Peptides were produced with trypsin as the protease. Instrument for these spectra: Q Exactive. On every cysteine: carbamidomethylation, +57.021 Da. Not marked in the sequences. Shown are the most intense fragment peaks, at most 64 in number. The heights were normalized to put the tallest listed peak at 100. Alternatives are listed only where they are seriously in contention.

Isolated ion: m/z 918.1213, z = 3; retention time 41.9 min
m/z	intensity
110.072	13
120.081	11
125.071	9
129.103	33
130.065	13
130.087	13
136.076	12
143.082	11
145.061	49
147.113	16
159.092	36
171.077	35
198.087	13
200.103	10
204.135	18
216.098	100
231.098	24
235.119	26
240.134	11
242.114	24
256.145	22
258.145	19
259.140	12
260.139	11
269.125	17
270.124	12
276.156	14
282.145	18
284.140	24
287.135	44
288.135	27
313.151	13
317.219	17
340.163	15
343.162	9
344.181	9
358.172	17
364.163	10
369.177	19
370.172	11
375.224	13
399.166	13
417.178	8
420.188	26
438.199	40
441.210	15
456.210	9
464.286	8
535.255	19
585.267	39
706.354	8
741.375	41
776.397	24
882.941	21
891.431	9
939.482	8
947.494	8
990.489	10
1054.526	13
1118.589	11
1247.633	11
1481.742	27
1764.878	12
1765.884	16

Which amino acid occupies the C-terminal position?
It is lysine (K).

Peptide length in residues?
The peptide is 25 residues long.

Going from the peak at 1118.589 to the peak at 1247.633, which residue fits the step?
The observed gap, 129.044, agrees with the residue mass of glutamate (E), 129.043.

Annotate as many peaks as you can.
147.113 (y(1)); 276.156 (y(2)); 375.224 (y(3)); 535.255 (y(4)); 776.397 (y(7)); 891.431 (y(8)); 990.489 (y(9)); 1118.589 (y(10)); 1247.633 (y(11)); 1481.742 (y(13)); 741.375 (y(13)++); 1764.878 (y(15)); 882.941 (y(15)++); 939.482 (y(16)++); 1054.526 (y(18)++); 145.061 (b(2)); 216.098 (b(3)); 287.135 (b(4)); 358.172 (b(5)); 129.103 (y(1)-H2O); 130.087 (y(1)-NH3); 258.145 (y(2)-H2O); 198.087 (b(3)-H2O); 269.125 (b(4)-H2O); 340.163 (b(5)-H2O); 441.210 (b(6)-H2O); 259.140 (a(4)); 143.082 (AA internal); 200.103 (GAA internal); 231.098 (TE internal); 235.119 (PH internal); 256.145 (PW-CO internal); 260.139 (TW-CO internal); 270.124 (TW-H2O internal); 284.140 (PW internal); 288.135 (TW internal); 343.162 (VDGA internal); 344.181 (TEL internal); 364.163 (PHE internal); 399.166 (WTE-H2O internal); 417.178 (WTE internal); 706.354 (PHEKVD internal); 110.072 (imm. H); 159.092 (imm. W); 1765.884 (y(15) 13C)

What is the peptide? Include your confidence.
SGAAATWTELPWPHEKVDGALCVEK (prob. 0.99)